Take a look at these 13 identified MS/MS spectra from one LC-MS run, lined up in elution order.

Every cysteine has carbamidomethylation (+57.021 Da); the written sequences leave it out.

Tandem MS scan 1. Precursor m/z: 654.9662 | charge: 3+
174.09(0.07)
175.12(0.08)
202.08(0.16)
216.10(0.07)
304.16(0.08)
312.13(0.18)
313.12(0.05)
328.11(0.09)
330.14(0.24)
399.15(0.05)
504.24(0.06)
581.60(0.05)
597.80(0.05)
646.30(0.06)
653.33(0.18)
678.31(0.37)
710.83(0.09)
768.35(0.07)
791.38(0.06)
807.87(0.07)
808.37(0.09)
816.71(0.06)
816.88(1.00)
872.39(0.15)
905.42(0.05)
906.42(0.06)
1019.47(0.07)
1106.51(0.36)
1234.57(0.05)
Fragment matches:
  175.12 y1
  304.16 y2
  504.24 y4
  678.31 y6
  791.38 y7
  905.42 y9
  1019.47 y10
  1106.51 y11
  653.33 y13^2+
  710.83 y14^2+
  768.35 y15^2+
  816.88 y16^2+
  202.08 b2
  330.14 b3
  807.87 y16-18^2+
  808.37 y16-17^2+
  872.39 y17-17^2+
  312.13 b3-18
  313.12 b3-17
  174.09 a2
  216.10 internal-SQ
  328.11 internal-PDD
  399.15 internal-PDDA
  906.42 y9 isotope
Plausible peptides:
#1 NSQPDDAKSNGGLSSAEER selected as M+1 (prob. 99%)
Chemical formula: C76H124N26O35 | Backbone bonds with an ion: 13 of 18 | Neutral mass: 1961.877 Da (M+1 peak)

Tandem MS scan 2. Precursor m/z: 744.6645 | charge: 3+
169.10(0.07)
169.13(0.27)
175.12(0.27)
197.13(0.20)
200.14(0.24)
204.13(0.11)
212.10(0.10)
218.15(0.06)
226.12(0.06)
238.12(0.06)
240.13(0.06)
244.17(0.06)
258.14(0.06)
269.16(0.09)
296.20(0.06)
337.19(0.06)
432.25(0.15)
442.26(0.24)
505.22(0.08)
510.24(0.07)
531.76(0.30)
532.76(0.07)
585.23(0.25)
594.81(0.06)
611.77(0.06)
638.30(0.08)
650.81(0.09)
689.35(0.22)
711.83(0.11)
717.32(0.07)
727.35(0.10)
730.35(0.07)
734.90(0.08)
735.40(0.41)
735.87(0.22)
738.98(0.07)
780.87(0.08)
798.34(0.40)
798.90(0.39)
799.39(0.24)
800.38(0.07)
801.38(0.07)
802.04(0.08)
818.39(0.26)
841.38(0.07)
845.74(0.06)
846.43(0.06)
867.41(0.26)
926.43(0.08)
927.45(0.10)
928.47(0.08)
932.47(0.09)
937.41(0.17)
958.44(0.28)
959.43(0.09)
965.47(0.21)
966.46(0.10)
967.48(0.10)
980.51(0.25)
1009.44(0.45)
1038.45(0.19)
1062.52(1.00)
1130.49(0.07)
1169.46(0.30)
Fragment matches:
  204.13 y2
  689.35 y6
  818.39 y7
  965.47 y8
  1062.52 y9
  531.76 y9^2+
  611.77 y10^2+
  717.32 y12^2+
  226.12 b3
  510.24 b5
  638.30 b6
  798.34 b7
  1009.44 b9
  505.22 b9^2+
  1169.46 b10
  585.23 b10^2+
  800.38 y7-18
  801.38 y7-17
Plausible peptides:
#1 GPAFHQCPNCPFEDNQKGK selected as M+1 (prob. 99%)
Chemical formula: C95H139N29O30S2 | Backbone bonds with an ion: 10 of 18 | Neutral mass: 2230.972 Da (M+1 peak)

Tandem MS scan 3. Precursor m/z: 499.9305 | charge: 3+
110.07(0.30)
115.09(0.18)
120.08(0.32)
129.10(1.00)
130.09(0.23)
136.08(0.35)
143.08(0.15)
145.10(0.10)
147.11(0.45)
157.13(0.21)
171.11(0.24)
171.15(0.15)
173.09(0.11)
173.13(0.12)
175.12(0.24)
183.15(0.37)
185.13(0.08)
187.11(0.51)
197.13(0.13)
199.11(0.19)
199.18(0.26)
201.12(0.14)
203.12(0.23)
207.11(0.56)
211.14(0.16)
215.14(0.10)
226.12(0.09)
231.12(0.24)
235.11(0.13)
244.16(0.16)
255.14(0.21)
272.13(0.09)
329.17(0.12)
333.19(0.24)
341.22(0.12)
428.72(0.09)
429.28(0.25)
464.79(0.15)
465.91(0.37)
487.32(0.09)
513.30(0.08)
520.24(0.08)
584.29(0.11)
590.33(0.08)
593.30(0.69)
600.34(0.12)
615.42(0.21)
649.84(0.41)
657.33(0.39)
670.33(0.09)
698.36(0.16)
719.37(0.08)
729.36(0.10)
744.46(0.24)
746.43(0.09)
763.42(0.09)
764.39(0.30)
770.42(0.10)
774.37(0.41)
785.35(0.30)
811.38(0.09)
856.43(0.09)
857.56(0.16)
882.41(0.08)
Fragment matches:
  147.11 y1
  333.19 y2
  590.33 y4
  719.37 y5
  856.43 y6
  428.72 y6^2+
  593.30 y9^2+
  649.84 y10^2+
  698.36 y11^2+
  465.91 y11^3+
  199.11 b2
  129.10 y1-18
  130.09 y1-17
  584.29 y9-18^2+
  171.11 a2
  110.07 H immonium
Plausible peptides:
#1 TPISLEHEKEWK selected as M+1 (prob. 99%)
Chemical formula: C68H105N17O21 | Backbone bonds with an ion: 8 of 11 | Neutral mass: 1496.770 Da (M+1 peak)

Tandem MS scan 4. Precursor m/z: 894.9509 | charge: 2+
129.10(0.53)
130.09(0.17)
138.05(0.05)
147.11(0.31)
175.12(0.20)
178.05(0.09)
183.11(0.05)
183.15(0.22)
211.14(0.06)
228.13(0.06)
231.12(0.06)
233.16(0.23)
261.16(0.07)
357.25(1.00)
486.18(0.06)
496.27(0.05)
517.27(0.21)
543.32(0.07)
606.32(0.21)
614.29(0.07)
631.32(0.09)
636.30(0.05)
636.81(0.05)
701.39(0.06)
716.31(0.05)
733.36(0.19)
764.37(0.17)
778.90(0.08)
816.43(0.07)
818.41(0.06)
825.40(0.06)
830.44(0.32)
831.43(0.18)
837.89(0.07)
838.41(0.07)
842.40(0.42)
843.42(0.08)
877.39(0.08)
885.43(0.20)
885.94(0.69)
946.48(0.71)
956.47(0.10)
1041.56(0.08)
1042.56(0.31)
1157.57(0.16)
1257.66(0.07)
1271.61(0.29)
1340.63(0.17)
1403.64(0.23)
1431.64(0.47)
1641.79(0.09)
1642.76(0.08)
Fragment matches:
  147.11 y1
  357.25 y3
  517.27 y4
  631.32 y5
  842.40 y7
  956.47 y8
  606.32 y10^2+
  764.37 y13^2+
  837.89 y14^2+
  261.16 b2
  733.36 b6
  946.48 b8
  1157.57 b10
  1271.61 b11
  636.30 b11^2+
  1431.64 b12
  716.31 b12^2+
  1641.79 b14
  129.10 y1-18
  130.09 y1-17
  614.29 y5-17
  825.40 y7-17
  233.16 a2
  1403.64 a12
  885.43 precursor-18^2+
  885.94 precursor-17^2+
  183.15 internal-PL-28
  211.14 internal-PL
  486.18 internal-PNNC
  636.81 b11^2+ isotope
Plausible peptides:
#1 IFNSDRVNPNNCPLK selected as M+1 (prob. 99%)
Chemical formula: C76H122N24O24S | Backbone bonds with an ion: 10 of 14 | Neutral mass: 1787.887 Da (M+1 peak)

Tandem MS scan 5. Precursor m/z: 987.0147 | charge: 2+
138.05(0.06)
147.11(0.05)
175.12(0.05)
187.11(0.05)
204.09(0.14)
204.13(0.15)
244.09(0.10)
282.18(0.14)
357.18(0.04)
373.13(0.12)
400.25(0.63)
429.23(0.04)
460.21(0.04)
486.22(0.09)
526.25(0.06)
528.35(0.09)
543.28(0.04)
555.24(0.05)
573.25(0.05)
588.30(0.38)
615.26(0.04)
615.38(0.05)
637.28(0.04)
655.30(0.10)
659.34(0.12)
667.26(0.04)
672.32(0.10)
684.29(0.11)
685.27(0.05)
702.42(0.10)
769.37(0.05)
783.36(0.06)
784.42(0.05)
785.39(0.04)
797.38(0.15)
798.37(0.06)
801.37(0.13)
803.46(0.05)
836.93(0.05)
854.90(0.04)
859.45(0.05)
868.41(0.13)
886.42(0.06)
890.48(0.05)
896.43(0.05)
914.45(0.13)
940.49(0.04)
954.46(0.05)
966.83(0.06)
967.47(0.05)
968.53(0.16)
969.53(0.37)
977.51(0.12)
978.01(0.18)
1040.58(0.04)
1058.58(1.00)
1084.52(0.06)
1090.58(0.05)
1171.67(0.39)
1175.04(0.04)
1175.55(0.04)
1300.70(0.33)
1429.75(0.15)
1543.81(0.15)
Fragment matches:
  147.11 y1
  204.13 y2
  400.25 y4
  528.35 y5
  615.38 y6
  702.42 y7
  803.46 y8
  890.48 y9
  1058.58 y11
  1171.67 y12
  1300.70 y13
  1429.75 y14
  1543.81 y15
  836.93 y16^2+
  187.11 b2
  429.23 b4
  543.28 b5
  672.32 b6
  801.37 b7
  914.45 b8
  969.53 y10-18
  1040.58 y11-18
  282.18 b3-18
  526.25 b5-17
  655.30 b6-17
  783.36 b7-18
  896.43 b8-18
  967.47 b9-18
  977.51 precursor-18^2+
  978.01 precursor-17^2+
  244.09 internal-EN
  357.18 internal-IEN
  373.13 internal-ENE
  486.22 internal-IENE
  588.30 internal-PSTSSK
Plausible peptides:
#1 VSIENEELAPSTSSKPVGK selected as M+1 (prob. 99%)
Chemical formula: C84H142N22O32 | Backbone bonds with an ion: 15 of 18 | Neutral mass: 1972.015 Da (M+1 peak)

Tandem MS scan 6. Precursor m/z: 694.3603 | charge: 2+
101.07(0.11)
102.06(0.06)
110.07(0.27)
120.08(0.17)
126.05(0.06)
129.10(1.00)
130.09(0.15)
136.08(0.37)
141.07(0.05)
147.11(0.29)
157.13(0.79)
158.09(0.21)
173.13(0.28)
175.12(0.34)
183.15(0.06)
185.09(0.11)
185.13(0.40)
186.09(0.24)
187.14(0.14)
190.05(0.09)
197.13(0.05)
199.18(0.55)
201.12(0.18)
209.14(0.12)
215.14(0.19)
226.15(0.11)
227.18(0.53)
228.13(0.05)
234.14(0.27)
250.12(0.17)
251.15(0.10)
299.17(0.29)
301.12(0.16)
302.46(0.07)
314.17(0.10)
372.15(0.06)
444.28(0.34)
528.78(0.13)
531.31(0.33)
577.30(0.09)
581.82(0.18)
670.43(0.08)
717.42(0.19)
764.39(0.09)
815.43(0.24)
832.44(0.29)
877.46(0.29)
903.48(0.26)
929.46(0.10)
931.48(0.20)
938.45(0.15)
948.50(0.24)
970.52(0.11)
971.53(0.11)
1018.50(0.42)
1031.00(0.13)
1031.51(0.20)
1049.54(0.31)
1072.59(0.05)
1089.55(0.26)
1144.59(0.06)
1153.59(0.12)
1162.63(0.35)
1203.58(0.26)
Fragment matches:
  147.11 y1
  234.14 y2
  444.28 y4
  531.31 y5
  717.42 y7
  832.44 y8
  903.48 y9
  1018.50 y10
  1089.55 y11
  1203.58 y12
  185.13 b2
  299.17 b3
  129.10 y1-18
  130.09 y1-17
  157.13 a2
  372.15 internal-NADA
Plausible peptides:
#1 AINADADSVSPISK (prob. 99%)
Chemical formula: C58H98N16O23 | Backbone bonds with an ion: 10 of 13 | Neutral mass: 1386.706 Da

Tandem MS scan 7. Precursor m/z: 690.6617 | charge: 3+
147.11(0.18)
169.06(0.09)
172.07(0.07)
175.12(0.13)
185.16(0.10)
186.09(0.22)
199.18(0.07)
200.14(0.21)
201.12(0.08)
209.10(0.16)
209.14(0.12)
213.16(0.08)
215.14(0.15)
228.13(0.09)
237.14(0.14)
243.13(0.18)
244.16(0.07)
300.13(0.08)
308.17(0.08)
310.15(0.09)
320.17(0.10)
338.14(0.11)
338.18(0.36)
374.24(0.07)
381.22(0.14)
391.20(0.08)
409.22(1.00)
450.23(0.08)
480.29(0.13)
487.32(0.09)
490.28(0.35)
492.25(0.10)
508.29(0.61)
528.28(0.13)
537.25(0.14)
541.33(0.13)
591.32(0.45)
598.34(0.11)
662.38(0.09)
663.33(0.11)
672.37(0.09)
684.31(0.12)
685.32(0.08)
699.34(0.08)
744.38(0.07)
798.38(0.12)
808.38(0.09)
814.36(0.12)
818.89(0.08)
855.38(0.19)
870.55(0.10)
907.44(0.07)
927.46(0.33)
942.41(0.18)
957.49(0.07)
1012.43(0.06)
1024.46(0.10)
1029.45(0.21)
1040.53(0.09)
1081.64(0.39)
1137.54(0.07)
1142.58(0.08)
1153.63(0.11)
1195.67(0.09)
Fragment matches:
  147.11 y1
  450.23 y4
  537.25 y5
  684.31 y6
  855.38 y8
  942.41 y9
  1029.45 y10
  699.34 b6
  927.46 b8
  1040.53 b9
  1012.43 y10-17
Plausible peptides:
#1 IGVEHYVEISSGNFSSSEK selected as M+1 (prob. 99%)
Chemical formula: C90H137N23O33 | Backbone bonds with an ion: 9 of 18 | Neutral mass: 2068.963 Da (M+1 peak)

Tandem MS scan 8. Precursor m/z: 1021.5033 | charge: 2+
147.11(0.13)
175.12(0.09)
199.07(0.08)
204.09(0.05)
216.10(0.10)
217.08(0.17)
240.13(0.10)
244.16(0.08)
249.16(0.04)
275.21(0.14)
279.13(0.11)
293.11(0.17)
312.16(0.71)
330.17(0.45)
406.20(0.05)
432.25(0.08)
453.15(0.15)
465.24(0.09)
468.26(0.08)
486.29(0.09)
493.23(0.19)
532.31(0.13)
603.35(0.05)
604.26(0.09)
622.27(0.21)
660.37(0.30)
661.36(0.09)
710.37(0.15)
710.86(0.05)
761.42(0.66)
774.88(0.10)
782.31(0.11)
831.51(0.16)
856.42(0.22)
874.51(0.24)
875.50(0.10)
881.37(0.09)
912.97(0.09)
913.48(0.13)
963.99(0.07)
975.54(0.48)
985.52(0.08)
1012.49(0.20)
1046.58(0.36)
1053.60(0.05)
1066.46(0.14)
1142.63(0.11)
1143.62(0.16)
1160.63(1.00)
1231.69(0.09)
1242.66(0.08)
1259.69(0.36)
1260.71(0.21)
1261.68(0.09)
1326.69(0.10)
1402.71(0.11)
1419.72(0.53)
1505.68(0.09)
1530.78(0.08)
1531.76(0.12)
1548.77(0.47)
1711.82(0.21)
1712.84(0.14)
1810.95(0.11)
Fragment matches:
  147.11 y1
  275.21 y2
  532.31 y4
  603.35 y5
  660.37 y6
  761.42 y7
  874.51 y8
  975.54 y9
  1046.58 y10
  1160.63 y11
  1259.69 y12
  1419.72 y13
  710.37 y13^2+
  1548.77 y14
  774.88 y14^2+
  1711.82 y15
  856.42 y15^2+
  912.97 y16^2+
  217.08 b2
  330.17 b3
  493.23 b4
  622.27 b5
  782.31 b6
  881.37 b7
  1066.46 b9
  1142.63 y11-18
  1143.62 y11-17
  1242.66 y12-17
  1402.71 y13-17
  1530.78 y14-18
  1531.76 y14-17
  199.07 b2-18
  312.16 b3-18
  604.26 b5-18
  1012.49 precursor-17^2+
  293.11 internal-YE
  406.20 internal-LYE
  453.15 internal-YEC
Plausible peptides:
#1 DTLYECVNATITGAQEKK selected as M+1 (prob. 99%)
Chemical formula: C86H141N23O32S | Backbone bonds with an ion: 15 of 17 | Neutral mass: 2040.992 Da (M+1 peak)

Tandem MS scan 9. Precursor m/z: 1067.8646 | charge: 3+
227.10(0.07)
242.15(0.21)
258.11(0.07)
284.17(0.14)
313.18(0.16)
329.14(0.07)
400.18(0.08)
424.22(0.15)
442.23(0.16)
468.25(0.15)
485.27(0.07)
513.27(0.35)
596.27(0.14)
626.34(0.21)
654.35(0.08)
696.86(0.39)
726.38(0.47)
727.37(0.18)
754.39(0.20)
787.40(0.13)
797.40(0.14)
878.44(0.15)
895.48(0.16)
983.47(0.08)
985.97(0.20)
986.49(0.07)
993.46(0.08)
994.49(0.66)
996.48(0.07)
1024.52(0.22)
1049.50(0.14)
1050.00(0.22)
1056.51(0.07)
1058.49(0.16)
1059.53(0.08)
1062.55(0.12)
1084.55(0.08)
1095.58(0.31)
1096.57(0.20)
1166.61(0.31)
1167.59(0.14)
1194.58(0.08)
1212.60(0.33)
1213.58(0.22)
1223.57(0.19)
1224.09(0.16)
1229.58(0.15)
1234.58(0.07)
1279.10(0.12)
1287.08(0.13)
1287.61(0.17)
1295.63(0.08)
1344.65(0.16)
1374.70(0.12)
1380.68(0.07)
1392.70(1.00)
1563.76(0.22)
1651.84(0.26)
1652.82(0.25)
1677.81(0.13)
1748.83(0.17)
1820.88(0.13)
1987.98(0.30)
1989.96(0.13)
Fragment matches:
  284.17 y2
  654.35 y5
  895.48 y7
  1024.52 y8
  1095.58 y9
  1166.61 y10
  1295.63 y11
  1392.70 y12
  696.86 y12^2+
  1563.76 y14
  1677.81 y15
  1748.83 y16
  1987.98 y19
  994.49 y19^2+
  1223.57 y23^2+
  1287.61 y24^2+
  242.15 b3
  313.18 b4
  442.23 b5
  513.27 b6
  626.34 b7
  754.39 b8
  1084.55 b11
  1212.60 b12
  1380.68 b14
  1374.70 y12-18
  985.97 y19-17^2+
  1049.50 y20-18^2+
  1050.00 y20-17^2+
  1279.10 y24-17^2+
  424.22 b5-18
  1194.58 b12-18
  485.27 a6
  227.10 internal-PE
  258.11 internal-EQ
  329.14 internal-AEQ
  400.18 internal-AAEQ
Plausible peptides:
#1 LAGAEALQSGWQPAAANGNPEAAEQLEQLHK selected as M+2 (prob. 98%)
Chemical formula: C138H215N41O47 | Backbone bonds with an ion: 20 of 30 | Neutral mass: 3200.572 Da (M+2 peak)

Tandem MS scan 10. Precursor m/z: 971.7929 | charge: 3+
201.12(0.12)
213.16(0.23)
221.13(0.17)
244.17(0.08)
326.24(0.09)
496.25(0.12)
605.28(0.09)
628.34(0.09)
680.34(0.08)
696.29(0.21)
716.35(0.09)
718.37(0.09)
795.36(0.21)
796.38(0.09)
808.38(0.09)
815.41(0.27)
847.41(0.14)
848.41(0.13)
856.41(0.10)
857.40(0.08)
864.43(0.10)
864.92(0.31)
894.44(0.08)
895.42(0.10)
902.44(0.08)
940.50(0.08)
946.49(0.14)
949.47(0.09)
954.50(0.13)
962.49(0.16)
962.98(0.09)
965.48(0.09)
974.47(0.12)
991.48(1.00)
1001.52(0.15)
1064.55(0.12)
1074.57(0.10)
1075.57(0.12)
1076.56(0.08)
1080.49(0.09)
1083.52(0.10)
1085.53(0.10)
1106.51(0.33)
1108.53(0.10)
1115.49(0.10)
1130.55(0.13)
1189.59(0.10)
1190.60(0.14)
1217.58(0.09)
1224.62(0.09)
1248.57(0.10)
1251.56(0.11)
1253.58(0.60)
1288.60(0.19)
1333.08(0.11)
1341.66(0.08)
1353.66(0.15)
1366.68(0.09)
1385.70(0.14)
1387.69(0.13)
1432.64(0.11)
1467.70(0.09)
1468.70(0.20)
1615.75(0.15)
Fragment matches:
  696.29 y5
  795.36 y6
  894.44 y7
  991.48 y8
  496.25 y8^2+
  1106.51 y9
  1253.58 y10
  1366.68 y11
  716.35 b6
  815.41 b7
  902.44 b8
  1001.52 b9
  1130.55 b10
  1108.53 b20^2+
  974.47 y8-17
  796.38 y13-18^2+
Plausible peptides:
#1 CKLDQAVSVEGDENIFDPVVNEYDR selected as M+2 (prob. 98%)
Chemical formula: C124H191N33O46S | Backbone bonds with an ion: 12 of 24 | Neutral mass: 2912.357 Da (M+2 peak)

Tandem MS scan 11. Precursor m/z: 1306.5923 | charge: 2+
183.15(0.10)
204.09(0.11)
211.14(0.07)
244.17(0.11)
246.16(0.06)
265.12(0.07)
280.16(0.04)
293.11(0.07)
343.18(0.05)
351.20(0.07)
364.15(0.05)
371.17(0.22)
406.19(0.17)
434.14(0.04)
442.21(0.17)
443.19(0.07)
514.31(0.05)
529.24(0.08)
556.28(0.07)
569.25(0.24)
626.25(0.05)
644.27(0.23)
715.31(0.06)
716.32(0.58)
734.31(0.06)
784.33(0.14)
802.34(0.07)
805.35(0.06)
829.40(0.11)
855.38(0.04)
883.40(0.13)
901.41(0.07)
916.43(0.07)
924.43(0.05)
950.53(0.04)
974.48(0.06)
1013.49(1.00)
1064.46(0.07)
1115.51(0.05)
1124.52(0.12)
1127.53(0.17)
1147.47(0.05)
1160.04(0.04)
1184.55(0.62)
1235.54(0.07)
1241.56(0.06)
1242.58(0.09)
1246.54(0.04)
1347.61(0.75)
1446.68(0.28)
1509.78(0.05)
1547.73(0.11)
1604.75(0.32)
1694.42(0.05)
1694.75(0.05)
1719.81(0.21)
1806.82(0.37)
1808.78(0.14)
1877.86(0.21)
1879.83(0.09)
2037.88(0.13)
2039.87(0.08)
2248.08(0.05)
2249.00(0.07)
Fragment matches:
  246.16 y2
  406.19 y3
  569.25 y4
  716.32 y5
  829.40 y6
  916.43 y7
  1013.49 y8
  1127.53 y9
  1184.55 y10
  1347.61 y11
  1446.68 y12
  1547.73 y13
  1604.75 y14
  1806.82 y16
  1877.86 y17
  2037.88 y18
  1124.52 y20^2+
  1160.04 y21^2+
  1241.56 y22^2+
  293.11 b2
  364.15 b3
  734.31 b6
  805.35 b7
  1115.51 y20-18^2+
  443.19 b4-18
  556.28 b5-18
  1147.47 b11-18
  1246.54 b12-18
  265.12 a2
  183.15 internal-PL-28
  211.14 internal-PL
  371.17 internal-PLC
  434.14 internal-CASD
  442.21 internal-APLC
  529.24 internal-PLCAS
  644.27 internal-PLCASD
Plausible peptides:
#1 EYAPLCASDGTVYGNPSIFYCAR selected as M+1 (prob. 99%)
Chemical formula: C115H167N29O37S2 | Backbone bonds with an ion: 19 of 22 | Neutral mass: 2611.170 Da (M+1 peak)

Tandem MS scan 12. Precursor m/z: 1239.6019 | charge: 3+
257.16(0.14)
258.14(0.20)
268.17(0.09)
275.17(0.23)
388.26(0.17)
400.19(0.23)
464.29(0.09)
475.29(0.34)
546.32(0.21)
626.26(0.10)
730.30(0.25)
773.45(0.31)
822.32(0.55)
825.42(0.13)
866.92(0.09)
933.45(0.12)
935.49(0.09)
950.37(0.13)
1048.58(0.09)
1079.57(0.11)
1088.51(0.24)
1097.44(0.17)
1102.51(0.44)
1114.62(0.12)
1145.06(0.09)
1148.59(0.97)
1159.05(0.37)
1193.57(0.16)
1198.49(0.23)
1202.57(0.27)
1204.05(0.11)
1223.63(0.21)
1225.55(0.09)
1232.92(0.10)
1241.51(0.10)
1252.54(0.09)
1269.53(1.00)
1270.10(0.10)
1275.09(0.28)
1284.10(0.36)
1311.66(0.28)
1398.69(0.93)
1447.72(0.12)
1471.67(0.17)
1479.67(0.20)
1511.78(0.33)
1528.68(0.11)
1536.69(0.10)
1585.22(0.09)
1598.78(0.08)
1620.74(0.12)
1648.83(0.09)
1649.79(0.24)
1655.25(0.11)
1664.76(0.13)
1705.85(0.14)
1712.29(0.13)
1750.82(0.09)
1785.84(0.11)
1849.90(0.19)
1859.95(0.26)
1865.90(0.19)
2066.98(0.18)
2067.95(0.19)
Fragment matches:
  275.17 y2
  388.26 y3
  475.29 y4
  546.32 y5
  773.45 y7
  1148.59 y10
  1311.66 y11
  1398.69 y12
  1511.78 y13
  1648.83 y14
  1705.85 y15
  1865.90 y16
  933.45 y16^2+
  1223.63 y22^2+
  400.19 b3
  822.32 b6
  950.37 b7
  1097.44 b8
  1198.49 b9
  1269.53 b10
  1479.67 b12
  1536.69 b13
  1649.79 b14
  1750.82 b15
  1849.90 b16
  1102.51 b19^2+
  1159.05 b20^2+
  1202.57 b21^2+
  1284.10 b22^2+
  1471.67 b25^2+
  1528.68 b26^2+
  1585.22 b27^2+
  1620.74 b28^2+
  257.16 y2-18
  258.14 y2-17
  626.26 b10-18^2+
  866.92 b15-18^2+
  1193.57 b21-18^2+
  1275.09 b22-18^2+
  1655.25 b29-18^2+
  1712.29 b30-17^2+
  1232.92 precursor-18^3+
  268.17 internal-PLG
Plausible peptides:
#1 RQDCFDQFTAPLGLTVCGHISYPYDNLASIQK selected as M+2 (prob. 99%)
Chemical formula: C164H248N44O51S2 | Backbone bonds with an ion: 23 of 31 | Neutral mass: 3715.784 Da (M+2 peak)

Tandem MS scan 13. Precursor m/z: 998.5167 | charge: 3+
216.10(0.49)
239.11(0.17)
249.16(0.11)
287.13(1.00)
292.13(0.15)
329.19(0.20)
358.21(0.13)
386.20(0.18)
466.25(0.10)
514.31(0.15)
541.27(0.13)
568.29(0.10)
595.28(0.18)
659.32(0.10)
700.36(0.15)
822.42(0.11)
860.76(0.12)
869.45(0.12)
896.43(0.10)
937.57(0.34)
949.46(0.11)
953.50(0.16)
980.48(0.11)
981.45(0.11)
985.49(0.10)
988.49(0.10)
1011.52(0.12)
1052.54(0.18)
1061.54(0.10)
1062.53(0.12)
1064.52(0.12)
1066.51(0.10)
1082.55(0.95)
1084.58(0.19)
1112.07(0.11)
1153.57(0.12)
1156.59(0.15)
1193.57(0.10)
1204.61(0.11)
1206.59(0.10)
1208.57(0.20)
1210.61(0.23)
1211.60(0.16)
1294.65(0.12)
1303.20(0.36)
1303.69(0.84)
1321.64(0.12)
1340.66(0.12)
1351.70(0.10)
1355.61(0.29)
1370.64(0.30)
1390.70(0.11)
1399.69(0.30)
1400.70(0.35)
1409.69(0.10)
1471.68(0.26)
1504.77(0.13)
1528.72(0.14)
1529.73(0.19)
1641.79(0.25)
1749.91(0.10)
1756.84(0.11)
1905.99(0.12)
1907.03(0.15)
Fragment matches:
  822.42 y6
  985.49 y7
  1082.55 y8
  1210.61 y9
  1370.64 y10
  1471.68 y11
  1641.79 y13
  1052.54 b9
  1153.57 b10
  1351.70 b12
  1409.69 b24^2+
  1064.52 y8-18
  1193.57 y9-17
  1011.52 y17-18^2+
  568.29 b10-18^2+
  1206.59 b21-17^2+
  1400.70 b24-18^2+
  386.20 internal-QGVT
Plausible peptides:
#1 TFKDIYQGVTVVGLTCQPYEELYIR selected as M+1 (prob. 90%)
Chemical formula: C137H210N32O41S | Backbone bonds with an ion: 10 of 24 | Neutral mass: 2992.528 Da (M+1 peak)

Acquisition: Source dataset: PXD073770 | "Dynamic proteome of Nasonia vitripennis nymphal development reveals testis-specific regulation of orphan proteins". Sample from Nasonia vitripennis. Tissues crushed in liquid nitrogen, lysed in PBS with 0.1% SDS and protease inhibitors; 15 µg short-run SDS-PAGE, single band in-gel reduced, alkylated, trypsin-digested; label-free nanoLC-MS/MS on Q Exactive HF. Proteolysis: trypsin. Acquisition instrument: Q Exactive HF.